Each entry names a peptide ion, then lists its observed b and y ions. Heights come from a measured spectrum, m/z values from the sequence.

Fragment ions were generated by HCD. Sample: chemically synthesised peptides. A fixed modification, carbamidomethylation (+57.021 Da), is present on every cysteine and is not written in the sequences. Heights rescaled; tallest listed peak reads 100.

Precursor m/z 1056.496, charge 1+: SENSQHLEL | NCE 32
217.0819(7) <b2>
331.1248(8) <b3>
418.1569(12) <b4>
511.2875(52) <y4>
546.2155(17) <b5>
683.2744(100) <b6>
726.3781(6) <y6>
796.3584(65) <b7>
840.4210(5) <y7>
925.4010(53) <b8>

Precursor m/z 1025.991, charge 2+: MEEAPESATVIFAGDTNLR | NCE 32
175.1190(22) <y1>
261.0904(62) <b2>
288.2030(11) <y2>
390.1329(50) <b3>
461.1701(12) <b4>
503.2936(44) <y4>
675.3420(40) <y6>
746.3792(41) <y7>
747.3834(18) <y14²⁺>
795.9097(8) <y15²⁺>
893.4476(80) <y8>
1006.5316(85) <y9>
1105.6000(39) <y10>
1206.6477(51) <y11>
1277.6848(33) <y12>
1364.7168(34) <y13>
1493.7594(19) <y14>
1590.8123(100) <y15>
1661.8494(12) <y16>

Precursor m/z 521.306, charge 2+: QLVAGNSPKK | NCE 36
147.1128(5) <y1>
242.1499(13) <b2>
341.2183(2) <b3>
701.3940(85) <y7>
800.4625(100) <y8>
913.5466(5) <y9>

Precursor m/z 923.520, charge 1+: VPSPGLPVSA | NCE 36
177.0870(11) <y2>
197.1284(100) <b2>
276.1554(8) <y3>
284.1605(44) <b3>
373.2082(86) <y4>
381.2133(3) <b4>
438.2347(18) <b5>
486.2922(7) <y5>
551.3188(26) <b6>
640.3665(28) <y7>
648.3715(5) <b7>
727.3985(1) <y8>
747.4399(1) <b8>
824.4512(4) <y9>

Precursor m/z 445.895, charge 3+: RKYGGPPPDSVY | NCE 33
182.0812(100) <y1>
281.1496(3) <y2>
285.2033(1) <b2>
330.1848(31) <b6²⁺>
378.7112(42) <b7²⁺>
427.2376(7) <b8²⁺>
484.7511(29) <b9²⁺>
528.2671(28) <b10²⁺>
562.3096(11) <b5>
577.8013(3) <b11²⁺>
659.3624(34) <b6>
756.4152(6) <b7>
888.4098(7) <y9>
968.4948(12) <b9>
1055.5269(10) <b10>

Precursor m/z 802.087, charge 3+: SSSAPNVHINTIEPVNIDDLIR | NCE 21
175.0713(8) <b2>
175.1190(3) <y1>
201.1472(1) <y3²⁺>
262.1034(3) <b3>
288.2030(1) <y2>
333.1405(9) <b4>
401.2871(2) <y3>
429.7376(1) <y7²⁺>
479.2718(1) <y8²⁺>
504.2489(1) <b10²⁺>
516.3140(3) <y4>
527.7982(100) <y9²⁺>
554.7727(12) <b11²⁺>
592.3195(18) <y10²⁺>
611.3148(14) <b12²⁺>
631.3409(14) <y5>
643.3046(1) <b7>
648.8615(2) <y11²⁺>
675.8361(41) <b13²⁺>
699.3854(1) <y12²⁺>
724.3624(6) <b14²⁺>
744.4250(8) <y6>
773.8966(6) <b15²⁺>
780.3635(1) <b8>
830.9181(4) <b16²⁺>
858.4680(19) <y7>
881.4783(3) <y15²⁺>
887.4601(3) <b17²⁺>
893.4476(2) <b9>
957.5364(4) <y8>
1007.4905(3) <b10>
1036.5604(30) <y18²⁺>
1054.5891(62) <y9>
1072.0790(3) <y19²⁺>
1108.5382(5) <b11>
1115.5950(10) <y20²⁺>
1183.6317(21) <y10>
1221.6222(8) <b12>
1296.7158(1) <y11>
1350.6648(22) <b13>